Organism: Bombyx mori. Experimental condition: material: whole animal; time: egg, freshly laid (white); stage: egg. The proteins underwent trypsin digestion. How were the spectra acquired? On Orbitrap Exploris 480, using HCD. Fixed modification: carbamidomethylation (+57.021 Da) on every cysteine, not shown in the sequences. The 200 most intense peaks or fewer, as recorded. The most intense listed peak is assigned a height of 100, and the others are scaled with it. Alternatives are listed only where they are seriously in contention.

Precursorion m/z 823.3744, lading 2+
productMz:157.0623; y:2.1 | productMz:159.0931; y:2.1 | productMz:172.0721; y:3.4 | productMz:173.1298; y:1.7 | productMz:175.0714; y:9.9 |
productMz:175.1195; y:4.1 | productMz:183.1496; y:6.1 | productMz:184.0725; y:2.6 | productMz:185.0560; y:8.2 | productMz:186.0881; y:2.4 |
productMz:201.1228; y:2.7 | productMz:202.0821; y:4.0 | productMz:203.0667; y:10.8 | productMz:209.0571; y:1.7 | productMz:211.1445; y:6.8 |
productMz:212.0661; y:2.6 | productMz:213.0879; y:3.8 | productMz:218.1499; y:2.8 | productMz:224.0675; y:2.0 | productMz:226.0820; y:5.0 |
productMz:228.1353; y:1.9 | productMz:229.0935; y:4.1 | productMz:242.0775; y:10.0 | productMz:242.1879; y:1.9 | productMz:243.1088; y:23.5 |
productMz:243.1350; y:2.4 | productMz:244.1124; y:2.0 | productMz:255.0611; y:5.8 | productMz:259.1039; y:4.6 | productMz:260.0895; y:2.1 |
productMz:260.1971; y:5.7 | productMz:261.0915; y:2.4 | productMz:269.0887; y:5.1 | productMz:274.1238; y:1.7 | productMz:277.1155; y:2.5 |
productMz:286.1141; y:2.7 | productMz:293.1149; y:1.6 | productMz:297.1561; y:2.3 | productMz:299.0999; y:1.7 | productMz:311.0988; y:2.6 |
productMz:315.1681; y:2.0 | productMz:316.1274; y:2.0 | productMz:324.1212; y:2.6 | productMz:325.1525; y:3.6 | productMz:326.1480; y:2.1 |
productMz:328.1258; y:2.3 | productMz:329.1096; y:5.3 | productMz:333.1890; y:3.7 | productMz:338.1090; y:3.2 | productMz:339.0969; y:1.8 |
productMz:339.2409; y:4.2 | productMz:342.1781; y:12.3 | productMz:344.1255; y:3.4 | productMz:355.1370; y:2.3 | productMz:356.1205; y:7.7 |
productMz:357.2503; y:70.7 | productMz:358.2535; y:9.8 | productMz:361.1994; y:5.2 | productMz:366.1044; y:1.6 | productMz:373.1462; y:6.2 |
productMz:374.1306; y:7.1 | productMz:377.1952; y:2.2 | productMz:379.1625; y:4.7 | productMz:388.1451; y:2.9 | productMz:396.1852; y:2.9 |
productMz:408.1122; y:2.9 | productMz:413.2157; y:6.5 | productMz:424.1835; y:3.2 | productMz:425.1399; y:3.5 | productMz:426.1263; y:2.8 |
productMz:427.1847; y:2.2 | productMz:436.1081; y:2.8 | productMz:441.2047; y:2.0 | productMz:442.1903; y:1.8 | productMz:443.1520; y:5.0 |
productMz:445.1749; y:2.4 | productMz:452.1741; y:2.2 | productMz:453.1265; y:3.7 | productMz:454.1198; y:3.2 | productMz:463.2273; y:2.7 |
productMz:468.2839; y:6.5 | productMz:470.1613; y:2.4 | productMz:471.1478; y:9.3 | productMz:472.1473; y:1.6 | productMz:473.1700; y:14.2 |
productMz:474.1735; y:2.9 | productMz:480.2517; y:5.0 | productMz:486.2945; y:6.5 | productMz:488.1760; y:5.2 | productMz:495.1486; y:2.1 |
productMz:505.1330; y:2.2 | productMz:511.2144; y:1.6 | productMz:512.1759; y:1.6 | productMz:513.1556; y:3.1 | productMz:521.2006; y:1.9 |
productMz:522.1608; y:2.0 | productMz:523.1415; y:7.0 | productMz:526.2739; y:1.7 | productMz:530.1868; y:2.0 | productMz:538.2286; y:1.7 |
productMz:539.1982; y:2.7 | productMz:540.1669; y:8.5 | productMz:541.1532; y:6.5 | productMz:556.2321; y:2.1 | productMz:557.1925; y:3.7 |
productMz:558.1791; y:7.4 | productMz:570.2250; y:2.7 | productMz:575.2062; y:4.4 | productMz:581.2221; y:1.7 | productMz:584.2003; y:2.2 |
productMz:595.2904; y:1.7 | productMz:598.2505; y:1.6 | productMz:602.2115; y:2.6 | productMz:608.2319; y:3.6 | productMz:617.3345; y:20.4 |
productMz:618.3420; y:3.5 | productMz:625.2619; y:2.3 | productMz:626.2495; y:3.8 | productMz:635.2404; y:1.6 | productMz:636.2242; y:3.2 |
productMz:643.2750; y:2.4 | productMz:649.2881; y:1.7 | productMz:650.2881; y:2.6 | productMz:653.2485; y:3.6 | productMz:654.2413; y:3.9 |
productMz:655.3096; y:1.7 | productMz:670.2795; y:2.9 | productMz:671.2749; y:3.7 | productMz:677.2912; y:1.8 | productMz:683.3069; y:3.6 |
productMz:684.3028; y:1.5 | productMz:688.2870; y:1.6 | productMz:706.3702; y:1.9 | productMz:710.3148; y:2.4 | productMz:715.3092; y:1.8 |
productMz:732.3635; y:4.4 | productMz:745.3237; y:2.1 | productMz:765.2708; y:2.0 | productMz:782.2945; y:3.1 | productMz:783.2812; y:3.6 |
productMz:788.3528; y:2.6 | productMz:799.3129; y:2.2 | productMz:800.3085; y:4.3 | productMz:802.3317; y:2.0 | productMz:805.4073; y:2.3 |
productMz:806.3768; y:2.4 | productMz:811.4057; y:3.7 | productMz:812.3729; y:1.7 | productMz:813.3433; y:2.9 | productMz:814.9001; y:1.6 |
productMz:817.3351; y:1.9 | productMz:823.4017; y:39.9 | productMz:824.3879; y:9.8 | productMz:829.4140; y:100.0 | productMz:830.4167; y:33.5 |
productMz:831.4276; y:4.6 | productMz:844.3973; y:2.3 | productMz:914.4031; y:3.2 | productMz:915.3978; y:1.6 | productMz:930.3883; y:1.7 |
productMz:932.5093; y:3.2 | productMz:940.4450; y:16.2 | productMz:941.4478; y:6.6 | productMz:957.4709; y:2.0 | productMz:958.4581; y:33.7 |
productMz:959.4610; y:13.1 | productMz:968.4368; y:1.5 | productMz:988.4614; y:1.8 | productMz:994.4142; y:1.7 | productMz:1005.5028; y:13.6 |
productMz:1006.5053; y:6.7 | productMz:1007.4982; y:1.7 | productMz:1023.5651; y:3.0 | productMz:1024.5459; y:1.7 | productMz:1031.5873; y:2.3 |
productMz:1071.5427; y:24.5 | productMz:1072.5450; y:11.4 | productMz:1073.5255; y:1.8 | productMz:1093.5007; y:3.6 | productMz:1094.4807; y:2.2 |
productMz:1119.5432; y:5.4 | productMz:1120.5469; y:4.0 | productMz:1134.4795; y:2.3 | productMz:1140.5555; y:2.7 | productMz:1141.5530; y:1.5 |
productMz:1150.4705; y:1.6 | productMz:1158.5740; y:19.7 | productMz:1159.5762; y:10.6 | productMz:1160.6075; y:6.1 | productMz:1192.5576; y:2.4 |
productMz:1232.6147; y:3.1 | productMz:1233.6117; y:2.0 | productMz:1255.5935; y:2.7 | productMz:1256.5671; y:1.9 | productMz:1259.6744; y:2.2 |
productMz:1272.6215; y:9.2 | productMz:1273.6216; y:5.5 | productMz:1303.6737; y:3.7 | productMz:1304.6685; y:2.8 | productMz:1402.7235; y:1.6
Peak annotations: 260.20 [y2 +LK], 357.25 [y3 +P], 486.29 [y4 +E], 617.33 [y5 +M], 732.36 [y6 +D], 829.41 [y7 +P], 958.46 [y8 +E], 1071.54 [y9 +L], 1158.57 [y10 +S], 1272.62 [y11 +N], 203.07 [b2 +DS], 260.09 [b3 +G], 374.13 [b4 +N], 488.18 [b5 +N], 575.21 [b6 +S], 688.29 [b7 +L], 817.34 [b8 +E], 242.19 [y2-H2O], 339.24 [y3-H2O], 468.28 [y4-H2O], 811.41 [y7-H2O], 940.45 [y8-H2O], 1140.56 [y10-H2O], 1255.59 [y11-NH3], 185.06 [b2-H2O], 242.08 [b3-H2O], 356.12 [b4-H2O], 470.16 [b5-H2O], 471.15 [b5-NH3], 557.19 [b6-H2O], 558.18 [b6-NH3], 670.28 [b7-H2O], 800.31 [b8-NH3], 175.07 [a2], 172.07 [int. GN], 173.13 [int. SL-CO], 183.15 [int. PL-CO], 184.07 [int. NS-H2O], 201.12 [int. SL], 202.08 [int. NS], 211.14 [int. PL], 213.09 [int. PD], 229.09 [int. NN], 243.14 [int. LE], 259.10 [int. SGN], 261.09 [int. ME], 286.11 [int. GNN], 297.16 [int. NSL-H2O], 315.17 [int. NSL], 316.13 [int. NNS], 344.13 [int. PDM], 373.15 [int. SGNN], 473.17 [int. EPDM], 570.23 [int. PDMEP], 683.31 [int. PDMEPL], 358.25 [y3 M+1], 472.15 [b5-NH3 M+1], 474.17 [int. EPDM M+1], 618.34 [y5 M+1], 830.42 [y7 M+1], 831.43 [y7 M+2], 941.45 [y8-H2O M+1], 959.46 [y8 M+1], 1072.55 [y9 M+1], 1141.55 [y10-H2O M+1], 1159.58 [y10 M+1], 1273.62 [y11 M+1]
Suggested sequence: DSGNNSLEPDMEPLK [0.99]
Modifications: none | Formula: C67H108N18O28S | Calculated mass: 1644.7301 Da | Precursor error: +2.5 ppm | Bond coverage: 12 of 14 | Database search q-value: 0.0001 | Order not shown by the fragments: D1-S2, L14-K15
Likely co-fragmented peptide: NQVALNPNNTVFDAK [z=2] - 218.15 [y2], 243.11 [b2], 342.18 [b3], 413.22 [b4], 1005.50 [y9], 1119.54 [y10], 1303.67 [y12]